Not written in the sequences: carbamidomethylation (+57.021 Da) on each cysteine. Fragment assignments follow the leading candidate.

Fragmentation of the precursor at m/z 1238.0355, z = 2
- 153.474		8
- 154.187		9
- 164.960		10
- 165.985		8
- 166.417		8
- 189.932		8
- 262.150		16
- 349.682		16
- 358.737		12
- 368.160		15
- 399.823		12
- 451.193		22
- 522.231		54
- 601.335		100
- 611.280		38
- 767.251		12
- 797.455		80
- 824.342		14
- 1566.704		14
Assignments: y_2 = 262.150, y_5 = 601.335, y_7 = 797.455, b_3 = 368.160, b_6 = 611.280, b_4-H2O = 451.193, b_5-H2O = 522.231
Best match: (-17.03)-QQQTAAAVM(+15.99)DM(+15.99)DEEDPVPEISR
Probability: 60%
Runners-up: n/a
Observed mass: 2474.056 Da

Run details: Species listed for the study: Spodoptera frugiperda and Trichoplusia ni. Sample conditions: strain: High Five; material: cells; extract: tryptic peptides, high pH reversed-phase prefractionated; method: MaxQuant Andromeda peak list, HCD FTMS. The enzyme used for digestion was trypsin. The software merged each recognised isotope cluster into one peak at charge 1.